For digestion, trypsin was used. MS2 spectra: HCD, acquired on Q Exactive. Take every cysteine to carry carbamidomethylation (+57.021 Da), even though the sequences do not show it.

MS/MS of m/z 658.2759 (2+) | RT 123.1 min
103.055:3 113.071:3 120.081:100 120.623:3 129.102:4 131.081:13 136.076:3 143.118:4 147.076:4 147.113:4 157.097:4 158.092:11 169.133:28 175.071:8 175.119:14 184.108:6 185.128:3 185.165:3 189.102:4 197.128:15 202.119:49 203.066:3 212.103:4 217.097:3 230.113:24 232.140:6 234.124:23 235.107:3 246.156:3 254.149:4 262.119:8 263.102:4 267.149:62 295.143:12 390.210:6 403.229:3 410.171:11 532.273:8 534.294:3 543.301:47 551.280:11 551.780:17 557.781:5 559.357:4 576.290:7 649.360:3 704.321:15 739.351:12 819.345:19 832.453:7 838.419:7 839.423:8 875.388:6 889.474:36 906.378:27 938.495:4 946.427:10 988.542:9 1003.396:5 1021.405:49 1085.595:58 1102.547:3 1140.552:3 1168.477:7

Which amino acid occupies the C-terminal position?
Arginine, symbol R.

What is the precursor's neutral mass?
The m/z less the proton mass (1.00728), all multiplied by 2, is 1314.537 Da.

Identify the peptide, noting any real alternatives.
FFDSN[Deamidated]GDELDR (confidence 99%)

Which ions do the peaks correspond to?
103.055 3 ?
113.071 3 ?
120.081 100 Imm-F
120.623 3 ?
129.102 4 ?
131.081 13 ?
136.076 3 ?
143.118 4 ?
147.076 4 ?
147.113 4 ?
157.097 4 ?
158.092 11 y1-17
169.133 28 ?
175.071 8 int DS-28
175.119 14 y1
184.108 6 ?
185.128 3 ?
185.165 3 ?
189.102 4 ?
197.128 15 ?
202.119 49 ?
203.066 3 int DS
212.103 4 ?
217.097 3 ?
230.113 24 ?
232.140 6 ?
234.124 23 ?
235.107 3 int FD-28
246.156 3 ?
254.149 4 ?
262.119 8 ?
263.102 4 int FD
267.149 62 a2
295.143 12 b2
390.210 6 ?
403.229 3 y3
410.171 11 b3
532.273 8 y4
534.294 3 ?
543.301 47 ?
551.280 11 ?
551.780 17 ?
557.781 5 ?
559.357 4 ?
576.290 7 ?
649.360 3 ?
704.321 15 y6
739.351 12 ?
819.345 19 y7
832.453 7 ?
838.419 7 ?
839.423 8 ?
875.388 6 ?
889.474 36 ?
906.378 27 y8
938.495 4 ?
946.427 10 ?
988.542 9 ?
1003.396 5 y9-18
1021.405 49 y9
1085.595 58 ?
1102.547 3 ?
1140.552 3 ?
1168.477 7 y10

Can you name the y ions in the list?
y1, y3, y4, y6, y7, y8, y9 and y10.

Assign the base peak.
Peak m/z 120.081 -> Imm-F: the immonium ion of phenylalanine.